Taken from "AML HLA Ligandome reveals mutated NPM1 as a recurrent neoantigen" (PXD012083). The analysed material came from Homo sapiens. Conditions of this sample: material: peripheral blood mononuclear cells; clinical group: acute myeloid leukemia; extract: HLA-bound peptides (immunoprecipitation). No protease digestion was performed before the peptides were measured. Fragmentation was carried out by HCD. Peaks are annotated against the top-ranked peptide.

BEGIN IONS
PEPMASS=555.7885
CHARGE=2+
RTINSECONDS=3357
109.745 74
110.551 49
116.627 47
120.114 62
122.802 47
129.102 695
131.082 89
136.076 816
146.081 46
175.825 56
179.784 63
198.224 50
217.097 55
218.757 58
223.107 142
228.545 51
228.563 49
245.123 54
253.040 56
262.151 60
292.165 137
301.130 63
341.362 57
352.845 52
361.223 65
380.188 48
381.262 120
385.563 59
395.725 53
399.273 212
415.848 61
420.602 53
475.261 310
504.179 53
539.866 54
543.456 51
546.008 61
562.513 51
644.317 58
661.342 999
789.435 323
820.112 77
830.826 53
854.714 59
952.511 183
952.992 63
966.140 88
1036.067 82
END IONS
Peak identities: y2 +SR 262.151, y3 +V 361.223, y4 +N 475.261, y5 +W 661.342, y6 +K 789.435, y7 +Y 952.511, y2-NH3 245.123, y5-NH3 644.317, a2 131.082, int YK 292.165, int WN 301.130, imm. Y 136.076
Call: ASYKWNVSR (99%)
Molecular formula: C50H75N15O14; Monoisotopic mass: 1109.5618 Da; Bond coverage: 6 of 8; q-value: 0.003; Source protein: Pre-mRNA-processing-splicing factor 8 (PRPF8, Q6P2Q9); Species: Homo sapiens; Residues whose order the peaks leave open: A1-S2, S8-R9